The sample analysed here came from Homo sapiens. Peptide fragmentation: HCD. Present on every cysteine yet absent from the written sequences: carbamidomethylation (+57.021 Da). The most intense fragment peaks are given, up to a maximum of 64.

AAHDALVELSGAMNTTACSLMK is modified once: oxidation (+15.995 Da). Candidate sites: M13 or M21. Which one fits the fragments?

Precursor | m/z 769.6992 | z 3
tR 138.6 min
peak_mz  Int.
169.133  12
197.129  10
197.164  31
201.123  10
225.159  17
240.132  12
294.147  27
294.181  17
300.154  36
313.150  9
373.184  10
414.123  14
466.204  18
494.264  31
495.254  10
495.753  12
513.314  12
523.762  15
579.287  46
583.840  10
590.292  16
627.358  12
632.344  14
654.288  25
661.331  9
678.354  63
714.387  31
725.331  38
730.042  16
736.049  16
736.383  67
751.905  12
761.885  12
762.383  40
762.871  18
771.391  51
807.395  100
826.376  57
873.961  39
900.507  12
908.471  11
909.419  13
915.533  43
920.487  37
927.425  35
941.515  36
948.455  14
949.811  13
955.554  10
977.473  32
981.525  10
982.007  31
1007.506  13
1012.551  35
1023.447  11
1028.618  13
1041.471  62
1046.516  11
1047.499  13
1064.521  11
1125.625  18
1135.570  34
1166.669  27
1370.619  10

The modified residue is M21: AAHDALVELSGAMNTTACSLM[Oxidation]K. Agreement with y6 at 725.331, y8 at 927.425 and y9 at 1041.471 is found for M21 but not for M13.

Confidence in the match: 0.99
Ions assigned: LS internal = 201.123, y2 = 294.147, DAL internal = 300.154, b5 = 466.204, y4 = 494.264, b10-H2O 2+ = 495.254, b10-H2O 2+ isotope = 495.753, b11-H2O 2+ = 523.762, b6 = 579.287, y5-CH4SO = 590.292, y5 = 654.288, y6-CH4SO = 661.331, b7 = 678.354, y6 = 725.331, y7-CH4SO = 762.383, b8 = 807.395, y7 = 826.376, y8-H2O = 909.419, b9 = 920.487, y8 = 927.425, y18-NH3 2+ = 948.455, y9-CH4SO = 977.473, b10 = 1007.506, y9-H2O = 1023.447, y9 = 1041.471, b11-H2O = 1046.516, b11 = 1064.521, b12 = 1135.570